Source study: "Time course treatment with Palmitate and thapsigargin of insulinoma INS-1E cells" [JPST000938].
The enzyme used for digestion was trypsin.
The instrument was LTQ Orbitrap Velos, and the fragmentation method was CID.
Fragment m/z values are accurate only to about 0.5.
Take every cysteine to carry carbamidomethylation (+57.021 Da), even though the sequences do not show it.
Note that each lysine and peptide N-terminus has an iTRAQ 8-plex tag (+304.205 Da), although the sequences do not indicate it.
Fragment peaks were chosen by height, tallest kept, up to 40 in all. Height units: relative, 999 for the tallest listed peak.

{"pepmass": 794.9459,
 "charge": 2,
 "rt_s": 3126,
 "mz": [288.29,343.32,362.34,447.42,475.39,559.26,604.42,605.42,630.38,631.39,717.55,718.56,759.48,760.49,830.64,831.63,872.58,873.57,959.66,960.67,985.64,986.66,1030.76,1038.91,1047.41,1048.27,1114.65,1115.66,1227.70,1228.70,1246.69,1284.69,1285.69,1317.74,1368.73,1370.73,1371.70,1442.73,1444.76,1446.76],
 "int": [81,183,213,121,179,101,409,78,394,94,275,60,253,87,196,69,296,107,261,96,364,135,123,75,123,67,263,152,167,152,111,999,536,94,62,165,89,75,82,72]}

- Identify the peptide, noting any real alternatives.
  GLELLEASEAPR
Match probability: 0.99

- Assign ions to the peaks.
  343.32 y3
362.34 b1
447.42 a2
475.39 b2
559.26 y5
604.42 b3
630.38 y6
631.39 y6 M+1
717.55 b4
718.56 b4 M+1
759.48 y7
760.49 y7 M+1
830.64 b5
831.63 b5 M+1
872.58 y8
873.57 y8 M+1
959.66 b6
960.67 b6 M+1
985.64 y9
986.66 y9 M+1
1030.76 b7
1114.65 y10
1115.66 y10 M+1
1227.70 y11
1228.70 y11 M+1
1246.69 b9
1317.74 b10

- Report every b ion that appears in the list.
  b1, b2, b3, b4, b5, b6, b7, b9 and b10.